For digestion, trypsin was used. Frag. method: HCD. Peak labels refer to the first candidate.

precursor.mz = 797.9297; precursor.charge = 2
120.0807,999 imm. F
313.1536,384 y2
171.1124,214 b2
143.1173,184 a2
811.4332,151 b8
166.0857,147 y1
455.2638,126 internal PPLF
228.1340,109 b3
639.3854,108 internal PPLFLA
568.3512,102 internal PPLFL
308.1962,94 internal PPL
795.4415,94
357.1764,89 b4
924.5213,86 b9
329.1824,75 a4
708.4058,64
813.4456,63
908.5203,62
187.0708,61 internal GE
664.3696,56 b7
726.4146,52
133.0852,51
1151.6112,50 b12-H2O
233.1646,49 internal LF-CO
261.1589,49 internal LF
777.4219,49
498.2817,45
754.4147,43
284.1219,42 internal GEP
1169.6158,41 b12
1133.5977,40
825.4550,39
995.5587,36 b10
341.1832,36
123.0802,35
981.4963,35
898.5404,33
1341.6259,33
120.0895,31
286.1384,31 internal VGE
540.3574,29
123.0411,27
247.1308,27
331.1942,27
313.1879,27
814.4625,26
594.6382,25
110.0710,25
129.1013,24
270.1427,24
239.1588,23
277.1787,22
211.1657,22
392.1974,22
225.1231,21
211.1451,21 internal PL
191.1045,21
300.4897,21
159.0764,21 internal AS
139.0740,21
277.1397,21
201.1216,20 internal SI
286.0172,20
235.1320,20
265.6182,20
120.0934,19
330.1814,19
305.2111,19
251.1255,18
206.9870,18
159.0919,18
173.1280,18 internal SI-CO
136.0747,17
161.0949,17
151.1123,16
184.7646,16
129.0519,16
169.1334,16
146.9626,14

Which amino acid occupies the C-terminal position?
That is phenylalanine (F).

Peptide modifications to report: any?
Negative.

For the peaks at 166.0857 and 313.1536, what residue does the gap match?
The gap comes to 147.0679. The residue that fits is phenylalanine (F), residue mass 147.0684.

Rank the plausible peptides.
{"AVGEPPLFLASSIFF": "confident, 99%"}

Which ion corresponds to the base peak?
The signal at m/z 120.0807 is annotated imm. F: the immonium ion of phenylalanine.